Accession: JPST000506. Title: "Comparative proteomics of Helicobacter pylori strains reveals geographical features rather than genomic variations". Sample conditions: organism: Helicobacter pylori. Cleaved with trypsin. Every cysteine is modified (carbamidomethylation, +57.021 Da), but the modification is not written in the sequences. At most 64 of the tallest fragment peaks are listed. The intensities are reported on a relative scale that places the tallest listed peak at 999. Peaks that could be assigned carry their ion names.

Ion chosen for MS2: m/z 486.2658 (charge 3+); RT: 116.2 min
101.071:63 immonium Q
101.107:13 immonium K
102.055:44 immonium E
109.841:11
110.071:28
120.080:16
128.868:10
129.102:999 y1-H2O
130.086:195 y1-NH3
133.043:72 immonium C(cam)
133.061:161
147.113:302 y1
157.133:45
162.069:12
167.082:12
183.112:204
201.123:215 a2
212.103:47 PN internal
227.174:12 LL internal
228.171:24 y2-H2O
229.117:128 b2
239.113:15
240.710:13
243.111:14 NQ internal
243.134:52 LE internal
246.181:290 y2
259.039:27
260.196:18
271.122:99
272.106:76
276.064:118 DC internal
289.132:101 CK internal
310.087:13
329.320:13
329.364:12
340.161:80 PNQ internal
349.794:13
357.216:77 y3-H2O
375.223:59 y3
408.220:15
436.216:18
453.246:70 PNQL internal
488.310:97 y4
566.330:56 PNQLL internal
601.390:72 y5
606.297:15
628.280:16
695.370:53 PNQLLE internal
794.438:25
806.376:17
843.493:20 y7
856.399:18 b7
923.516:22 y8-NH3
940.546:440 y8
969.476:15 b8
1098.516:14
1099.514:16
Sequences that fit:
- LDCKPNQLLEVK [very strong, 99%]
Theoretical neutral mass: 1455.7756 Da; Precursor mass error: +0.0 ppm; Intensity explained: 80%; Cleavages seen: 8 of 11; Neutral mass: 1455.776 Da